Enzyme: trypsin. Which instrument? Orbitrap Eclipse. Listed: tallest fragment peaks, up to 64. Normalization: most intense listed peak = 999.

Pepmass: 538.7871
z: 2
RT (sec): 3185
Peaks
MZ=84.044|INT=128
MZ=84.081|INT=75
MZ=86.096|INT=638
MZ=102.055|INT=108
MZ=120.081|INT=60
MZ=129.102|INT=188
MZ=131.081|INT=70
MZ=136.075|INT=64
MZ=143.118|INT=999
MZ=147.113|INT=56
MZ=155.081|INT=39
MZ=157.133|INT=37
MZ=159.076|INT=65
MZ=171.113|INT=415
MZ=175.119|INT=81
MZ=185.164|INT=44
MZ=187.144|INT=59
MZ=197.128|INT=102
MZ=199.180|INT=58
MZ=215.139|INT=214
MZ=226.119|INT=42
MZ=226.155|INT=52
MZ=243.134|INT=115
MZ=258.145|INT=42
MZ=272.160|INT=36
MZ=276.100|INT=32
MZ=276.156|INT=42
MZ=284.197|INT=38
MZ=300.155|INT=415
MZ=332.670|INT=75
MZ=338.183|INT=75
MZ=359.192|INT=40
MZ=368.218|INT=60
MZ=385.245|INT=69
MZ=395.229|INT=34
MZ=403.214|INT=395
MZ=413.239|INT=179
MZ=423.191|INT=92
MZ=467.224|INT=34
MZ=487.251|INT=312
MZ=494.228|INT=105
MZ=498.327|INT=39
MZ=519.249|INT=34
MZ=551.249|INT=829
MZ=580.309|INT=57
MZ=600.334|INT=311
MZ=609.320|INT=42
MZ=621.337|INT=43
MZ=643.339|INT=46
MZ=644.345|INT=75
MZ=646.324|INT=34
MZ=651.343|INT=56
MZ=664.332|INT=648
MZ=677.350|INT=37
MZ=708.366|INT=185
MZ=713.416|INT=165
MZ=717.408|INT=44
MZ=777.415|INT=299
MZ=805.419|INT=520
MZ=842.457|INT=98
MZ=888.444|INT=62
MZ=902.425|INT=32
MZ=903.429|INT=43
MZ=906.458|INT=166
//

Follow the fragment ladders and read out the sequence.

The precursor m/z of 538.7871 at charge 2+ translates to a neutral mass of 1075.560 Da.

Here is the y series, read from the C-terminus and starting from water plus a proton (19.018):
y1 147.113: +128.095 = K
y2 276.156: +129.043 = E
y3 423.191: +147.035 = M(+15.99)
y4 494.228: +71.037 = A
y5 551.249: +57.021 = G
y6 664.332: +113.083 = L/I
y7 777.415: +113.083 = L/I
y8 906.458: +129.043 = E
Intact peptide (MH+) less the final y ion: 170.11 = perhaps A + V, or G + L/I (order unknown)

The b series is read from the N-terminus and starts from a proton (1.007):
b2 171.113: +170.106 = perhaps A + V, or G + L/I (order unknown)
b3 300.155: +129.042 = E
b4 413.239: +113.084 = L/I

These singly charged ions give only part of the sequence: [170.106 Da]ELLGAM(ox)EK. I and L are not distinguished.

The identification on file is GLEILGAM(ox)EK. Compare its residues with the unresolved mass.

170.106 Da is GL, whose residues add up to 170.106.
Calculated mass 1075.558 Da; observed 1075.560 Da.

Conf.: almost certain
Peak annotations:
m/z 147.113: y1+
m/z 276.156: y2+
m/z 423.191: y3+
m/z 494.228: y4+
m/z 551.249: y5+
m/z 664.332: y6+
m/z 332.670: y6++
m/z 777.415: y7+
m/z 906.458: y8+
m/z 171.113: b2+
m/z 300.155: b3+
m/z 413.239: b4+
m/z 129.102: y1-H2O+
m/z 258.145: y2-H2O+
m/z 359.192: y3-CH4SO+
m/z 487.251: y5-CH4SO+
m/z 600.334: y6-CH4SO+
m/z 646.324: y6-H2O+
m/z 713.416: y7-CH4SO+
m/z 842.457: y8-CH4SO+
m/z 888.444: y8-H2O+
m/z 395.229: b4-H2O+
m/z 143.118: a2+
m/z 272.160: a3+
m/z 385.245: a4+
m/z 215.139: int. LE-CO
m/z 243.134: int. LE
m/z 276.100: int. GAM(ox)
m/z 284.197: int. ILG
m/z 84.044: imm E-H2O
m/z 84.081: imm K-NH3
m/z 86.096: imm L/I
m/z 102.055: imm E